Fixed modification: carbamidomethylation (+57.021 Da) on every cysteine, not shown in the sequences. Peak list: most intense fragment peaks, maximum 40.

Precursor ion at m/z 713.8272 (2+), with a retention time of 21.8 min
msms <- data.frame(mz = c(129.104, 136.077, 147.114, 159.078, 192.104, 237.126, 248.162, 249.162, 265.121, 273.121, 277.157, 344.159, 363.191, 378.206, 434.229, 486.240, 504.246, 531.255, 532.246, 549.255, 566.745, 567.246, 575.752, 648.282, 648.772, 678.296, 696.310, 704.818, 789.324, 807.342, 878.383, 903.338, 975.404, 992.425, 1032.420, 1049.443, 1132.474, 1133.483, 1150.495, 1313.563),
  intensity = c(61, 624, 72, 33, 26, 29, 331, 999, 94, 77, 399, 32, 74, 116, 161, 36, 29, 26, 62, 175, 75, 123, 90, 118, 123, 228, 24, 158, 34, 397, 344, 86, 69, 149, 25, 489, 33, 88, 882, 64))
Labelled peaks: 129.104 (y1-H2O) | 136.077 (immonium Y) | 147.114 (y1) | 159.078 (int TG) | 237.126 (int YT-CO) | 248.162 (y2) | 249.162 (a2) | 265.121 (int YT) | 273.121 (int TGN) | 277.157 (b2) | 344.159 (int TGNA) | 363.191 (y3) | 378.206 (b3) | 434.229 (y4) | 531.255 (b5-H2O) | 532.246 (b5-NH3) | 549.255 (y5) | 566.745 (y11-H2O++) | 575.752 (y11++) | 648.282 (y12-H2O++) | 648.772 (y12-NH3++) | 678.296 (y6) | 704.818 (p-H2O++) | 789.324 (y7-H2O) | 807.342 (y7) | 975.404 (b9-H2O) | 992.425 (y9) | 1032.420 (y10-NH3) | 1049.443 (y10) | 1132.474 (y11-H2O) | 1150.495 (y11) | 1313.563 (y12)
First choice: LYTGNAEEDADTK 0.99
Mods: none; Source protein: ERO1-like protein beta (ERO1B, Q86YB8); Residues: 328-340; Protein's organism: Homo sapiens; Precursor neutral mass: 1425.640 Da

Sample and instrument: The sample is from Homo sapiens. Method used for fragmentation: HCD.